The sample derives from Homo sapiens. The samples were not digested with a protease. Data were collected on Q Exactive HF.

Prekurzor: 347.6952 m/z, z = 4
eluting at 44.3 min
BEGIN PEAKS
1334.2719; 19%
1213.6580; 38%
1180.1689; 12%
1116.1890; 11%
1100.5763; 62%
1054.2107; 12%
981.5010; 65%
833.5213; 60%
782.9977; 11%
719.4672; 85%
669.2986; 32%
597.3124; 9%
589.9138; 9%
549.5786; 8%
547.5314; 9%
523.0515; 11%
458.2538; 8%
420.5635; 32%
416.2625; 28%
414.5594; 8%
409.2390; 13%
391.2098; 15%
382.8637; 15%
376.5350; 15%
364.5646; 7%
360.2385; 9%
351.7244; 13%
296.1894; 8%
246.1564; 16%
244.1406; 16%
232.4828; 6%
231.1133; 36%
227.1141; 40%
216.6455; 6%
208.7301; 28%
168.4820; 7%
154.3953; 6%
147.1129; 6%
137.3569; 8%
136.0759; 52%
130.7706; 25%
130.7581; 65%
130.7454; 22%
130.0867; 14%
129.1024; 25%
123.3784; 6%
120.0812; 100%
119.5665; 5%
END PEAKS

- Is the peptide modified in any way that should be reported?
  None.

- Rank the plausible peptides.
  SRFYDRRFLK
Conf.: 99%
Other contenders: none

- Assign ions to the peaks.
  immonium F (120.08); y1-H2O (129.10); y1-NH3 (130.09); immonium Y (136.08); y1 (147.11); b2-NH3 (227.11); b2 (244.14); y5-NH3++ (351.72); y5++ (360.24); b3 (391.21); y6-NH3++ (409.24); b9+++ (414.56); b5 (669.30); y5 (719.47); b7 (981.50)